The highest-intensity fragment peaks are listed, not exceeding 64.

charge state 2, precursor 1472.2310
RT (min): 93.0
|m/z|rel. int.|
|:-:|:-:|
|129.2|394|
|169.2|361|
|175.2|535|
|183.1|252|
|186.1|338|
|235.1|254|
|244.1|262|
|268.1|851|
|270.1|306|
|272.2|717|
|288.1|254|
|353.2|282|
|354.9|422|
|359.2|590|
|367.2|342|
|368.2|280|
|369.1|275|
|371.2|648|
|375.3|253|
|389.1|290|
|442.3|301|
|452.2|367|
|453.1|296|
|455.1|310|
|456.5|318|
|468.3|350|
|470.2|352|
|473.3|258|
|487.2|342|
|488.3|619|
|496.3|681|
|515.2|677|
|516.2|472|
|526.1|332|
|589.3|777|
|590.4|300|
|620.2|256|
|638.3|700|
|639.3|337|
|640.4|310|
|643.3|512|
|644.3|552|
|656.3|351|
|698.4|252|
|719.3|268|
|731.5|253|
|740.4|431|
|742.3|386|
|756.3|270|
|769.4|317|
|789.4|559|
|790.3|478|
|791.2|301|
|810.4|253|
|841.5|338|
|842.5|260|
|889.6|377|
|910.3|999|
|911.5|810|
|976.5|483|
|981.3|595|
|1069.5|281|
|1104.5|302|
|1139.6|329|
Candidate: GETTPAVVETAALSAAIQEESVAETESPR (confidence 0.90)
Modifications: none | Chemical formula: C123H203N33O50 | Calculated monoisotopic mass: 2942.4357 Da | Intensity explained: 25% | Bonds covered: 10 of 28 | Precursor neutral mass: 2942.447 Da
Fragment annotation: 175.2 -> y1; 272.2 -> y2; 359.2 -> y3; 488.3 -> y4; 589.3 -> y5; 789.4 -> y7; 1104.5 -> y10; 288.1 -> b3; 389.1 -> b4; 656.3 -> b7; 270.1 -> b3-H2O; 371.2 -> b4-H2O; 468.3 -> b5-H2O; 590.4 -> y5 13C

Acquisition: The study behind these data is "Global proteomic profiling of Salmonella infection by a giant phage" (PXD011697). The analysed material came from Salmonella phage SPN3US. Protein digestion was performed with trypsin. Instrument for these spectra: Orbitrap Fusion Lumos. Expect fragment mass errors of up to 0.5 m/z.